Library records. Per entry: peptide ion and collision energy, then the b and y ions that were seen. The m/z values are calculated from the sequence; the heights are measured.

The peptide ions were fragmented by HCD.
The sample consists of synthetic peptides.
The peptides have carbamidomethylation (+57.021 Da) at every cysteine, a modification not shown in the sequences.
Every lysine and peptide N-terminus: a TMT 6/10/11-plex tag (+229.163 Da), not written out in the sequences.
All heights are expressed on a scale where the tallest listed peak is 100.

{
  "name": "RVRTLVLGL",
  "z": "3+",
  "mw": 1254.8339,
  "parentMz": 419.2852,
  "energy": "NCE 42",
  "mz": [132.102, 189.123, 193.639, 243.174, 321.224, 371.748, 386.271, 428.290, 477.824, 485.340, 534.366, 562.877, 855.573, 954.641],
  "height": [95, 46, 26, 1, 15, 26, 13, 100, 38, 4, 9, 6, 6, 3],
  "annotation": ["y1", "y2", "b1^2+", "b2^2+", "b3^2+", "b4^2+", "b1", "b5^2+", "b6^2+", "b2", "b7^2+", "b8^2+", "b5", "b6"]
}

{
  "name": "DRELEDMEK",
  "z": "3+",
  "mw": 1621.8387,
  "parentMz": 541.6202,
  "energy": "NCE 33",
  "mz": [251.153, 315.674, 318.683, 345.197, 372.216, 376.276, 436.737, 494.251, 505.318, 559.771, 624.292, 636.359, 639.832, 751.386, 872.468, 880.428, 987.494, 993.512],
  "height": [5, 7, 1, 5, 2, 19, 14, 100, 20, 6, 6, 37, 6, 11, 1, 3, 2, 1],
  "annotation": ["b2^2+", "b3^2+", "y3^2+", "b1", "b4^2+", "y1", "b5^2+", "b6^2+", "y2", "b7^2+", "b8^2+", "y3", "y8^2+", "y4", "b5", "y5", "b6", "y6"]
}

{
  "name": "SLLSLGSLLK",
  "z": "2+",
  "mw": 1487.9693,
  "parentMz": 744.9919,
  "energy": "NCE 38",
  "mz": [317.202, 376.276, 430.286, 489.360, 543.370, 602.444, 630.402, 689.476, 743.486, 746.497, 800.508, 859.581, 887.540, 946.613, 1000.624, 1059.698, 1113.708, 1172.782],
  "height": [74, 97, 100, 50, 94, 24, 79, 27, 35, 91, 27, 41, 35, 73, 27, 34, 23, 15],
  "annotation": ["b1", "y1", "b2", "y2", "b3", "y3", "b4", "y4", "b5", "y5", "b6", "y6", "b7", "y7", "b8", "y8", "b9", "y9"]
}

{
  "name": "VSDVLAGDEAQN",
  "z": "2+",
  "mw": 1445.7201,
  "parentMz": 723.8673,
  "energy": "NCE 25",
  "mz": [133.061, 261.119, 329.239, 332.156, 416.271, 461.199, 531.298, 630.366, 633.247, 704.285, 743.450, 814.487, 817.369, 871.509, 986.536, 1115.578, 1186.615, 1314.674],
  "height": [7, 43, 4, 16, 2, 4, 11, 43, 8, 9, 100, 78, 3, 23, 29, 36, 44, 2],
  "annotation": ["y1", "y2", "b1", "y3", "b2", "y4", "b3", "b4", "y6", "y7", "b5", "b6", "y8", "b7", "b8", "b9", "b10", "b11"]
}

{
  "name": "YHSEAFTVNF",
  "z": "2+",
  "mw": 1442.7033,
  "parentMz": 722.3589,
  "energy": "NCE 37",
  "mz": [166.086, 280.129, 393.234, 409.206, 482.740, 530.292, 533.264, 582.798, 617.324, 746.367, 817.404, 964.473, 1065.520, 1164.589],
  "height": [11, 9, 12, 100, 10, 30, 6, 7, 14, 43, 52, 20, 8, 2],
  "annotation": ["y1", "y2", "b1", "b5^2+", "b6^2+", "b2", "b7^2+", "b8^2+", "b3", "b4", "b5", "b6", "b7", "b8"]
}